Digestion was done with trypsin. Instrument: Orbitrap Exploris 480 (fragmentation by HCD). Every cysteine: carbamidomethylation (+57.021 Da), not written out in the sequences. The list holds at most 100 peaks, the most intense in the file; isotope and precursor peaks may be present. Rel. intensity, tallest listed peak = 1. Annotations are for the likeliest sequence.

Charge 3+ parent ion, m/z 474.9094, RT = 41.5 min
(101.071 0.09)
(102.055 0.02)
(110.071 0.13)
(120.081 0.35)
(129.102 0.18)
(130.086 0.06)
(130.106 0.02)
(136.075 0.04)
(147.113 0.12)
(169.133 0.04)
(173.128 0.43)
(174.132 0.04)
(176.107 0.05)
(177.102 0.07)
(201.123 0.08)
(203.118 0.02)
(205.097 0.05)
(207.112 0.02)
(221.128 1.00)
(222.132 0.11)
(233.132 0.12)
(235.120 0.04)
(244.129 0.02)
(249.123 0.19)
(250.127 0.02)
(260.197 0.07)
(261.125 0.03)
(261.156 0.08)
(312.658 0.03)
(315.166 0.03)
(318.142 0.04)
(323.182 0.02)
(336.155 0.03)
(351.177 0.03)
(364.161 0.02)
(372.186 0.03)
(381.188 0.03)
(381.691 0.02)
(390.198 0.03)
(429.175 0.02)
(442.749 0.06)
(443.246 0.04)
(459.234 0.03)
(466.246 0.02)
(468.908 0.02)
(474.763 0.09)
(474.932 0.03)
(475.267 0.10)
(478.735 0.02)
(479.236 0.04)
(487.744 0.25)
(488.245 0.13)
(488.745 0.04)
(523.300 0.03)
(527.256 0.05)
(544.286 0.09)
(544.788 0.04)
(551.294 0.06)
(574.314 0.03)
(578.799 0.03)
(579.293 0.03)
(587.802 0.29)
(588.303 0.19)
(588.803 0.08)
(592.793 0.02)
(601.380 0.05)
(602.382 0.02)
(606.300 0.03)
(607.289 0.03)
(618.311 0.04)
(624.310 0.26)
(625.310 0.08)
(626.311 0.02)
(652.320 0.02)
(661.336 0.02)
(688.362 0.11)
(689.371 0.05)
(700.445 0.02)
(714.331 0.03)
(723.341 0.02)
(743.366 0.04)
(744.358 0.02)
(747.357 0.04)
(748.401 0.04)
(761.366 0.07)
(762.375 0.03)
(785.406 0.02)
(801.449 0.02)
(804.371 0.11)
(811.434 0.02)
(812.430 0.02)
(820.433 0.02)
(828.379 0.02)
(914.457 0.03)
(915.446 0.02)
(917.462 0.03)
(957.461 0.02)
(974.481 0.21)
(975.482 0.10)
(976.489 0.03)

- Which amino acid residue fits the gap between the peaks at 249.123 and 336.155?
  Subtraction gives 87.032, which matches the residue mass of serine (S) (87.032).

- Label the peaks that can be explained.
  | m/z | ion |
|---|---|
| 102.055 | Imm-E |
| 110.071 | Imm-H |
| 120.081 | Imm-F |
| 129.102 | y1-H2O |
| 130.086 | y1-NH3 |
| 130.106 | y1-H2O+i |
| 147.113 | y1 |
| 173.128 | int SI-CO |
| 174.132 | int SI-CO+i |
| 201.123 | int SI |
| 221.128 | a2 |
| 222.132 | a2+i |
| 235.120 | int HP |
| 244.129 | y2-NH3 |
| 249.123 | b2 |
| 250.127 | b2+i |
| 261.156 | y2 |
| 312.658 | y5(2+) |
| 315.166 | int SIGG |
| 318.142 | b3-H2O |
| 336.155 | b3 |
| 351.177 | int GGVH |
| 364.161 | int PHE |
| 372.186 | y3-H2O |
| 381.188 | y6(2+) |
| 381.691 | y6(2+)+i |
| 390.198 | y3 |
| 459.234 | y8(2+) |
| 468.908 | precursor-H2O(3+) |
| 478.735 | y9-H2O(2+) |
| 479.236 | y9-NH3(2+) |
| 487.744 | y9(2+) |
| 488.245 | y9(2+)+i |
| 488.745 | y9(2+)+2i |
| 527.256 | y4 |
| 544.286 | y10(2+) |
| 544.788 | y10(2+)+i |
| 578.799 | y11-H2O(2+) |
| 579.293 | y11-NH3(2+) |
| 587.802 | y11(2+) |
| 588.303 | y11(2+)+i |
| 588.803 | y11(2+)+2i |
| 606.300 | y5-H2O |
| 607.289 | y5-NH3 |
| 624.310 | y5 |
| 625.310 | y5+i |
| 626.311 | y5+2i |
| 661.336 | y12(2+) |
| 761.366 | y6 |
| 762.375 | y6+i |
| 917.462 | y8 |
| 957.461 | y9-NH3 |
| 974.481 | y9 |
| 975.482 | y9+i |
| 976.489 | y9+2i |

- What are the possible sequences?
  TFSIGGVHPHENK (confidence 0.99)